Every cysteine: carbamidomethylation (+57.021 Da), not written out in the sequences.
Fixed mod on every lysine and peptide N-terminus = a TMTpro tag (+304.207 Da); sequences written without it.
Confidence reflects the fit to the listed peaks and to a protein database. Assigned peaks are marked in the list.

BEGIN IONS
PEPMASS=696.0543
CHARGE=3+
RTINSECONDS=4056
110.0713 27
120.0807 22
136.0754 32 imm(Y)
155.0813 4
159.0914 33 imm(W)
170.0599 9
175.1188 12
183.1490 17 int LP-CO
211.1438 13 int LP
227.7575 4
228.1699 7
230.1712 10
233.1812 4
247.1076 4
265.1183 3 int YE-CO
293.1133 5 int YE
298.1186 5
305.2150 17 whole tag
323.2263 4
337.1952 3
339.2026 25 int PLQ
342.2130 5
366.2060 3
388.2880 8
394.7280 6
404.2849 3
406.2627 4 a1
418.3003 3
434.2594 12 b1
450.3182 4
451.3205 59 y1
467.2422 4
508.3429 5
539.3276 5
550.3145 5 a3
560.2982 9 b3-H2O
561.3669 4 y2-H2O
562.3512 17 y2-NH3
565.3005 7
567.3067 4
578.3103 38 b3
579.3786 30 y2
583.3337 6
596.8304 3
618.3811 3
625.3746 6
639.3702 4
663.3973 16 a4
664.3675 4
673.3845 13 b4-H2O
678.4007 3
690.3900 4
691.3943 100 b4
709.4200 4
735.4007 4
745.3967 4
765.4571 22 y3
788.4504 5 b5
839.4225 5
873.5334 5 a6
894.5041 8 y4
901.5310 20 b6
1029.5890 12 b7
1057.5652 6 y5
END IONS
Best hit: EGSLPLQYEWQK
Probability correct: 0.99
Elemental formula: C84[13C]14H150N18[15N]4O27 | Precursor error: +0.9 ppm | Share of listed intensity explained: 70% | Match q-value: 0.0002 | Precursor neutral mass: 2085.141 Da | Stretches of unproven order: G2-S3

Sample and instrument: Organism(s): Homo sapiens. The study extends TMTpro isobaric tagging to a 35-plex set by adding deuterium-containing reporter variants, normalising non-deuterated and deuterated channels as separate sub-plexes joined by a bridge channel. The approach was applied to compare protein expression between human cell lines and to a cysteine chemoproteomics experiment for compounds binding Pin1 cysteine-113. Conditions of this sample: material: cells. The protein sample was treated with trypsin for digestion. MS2 fragmentation method: HCD.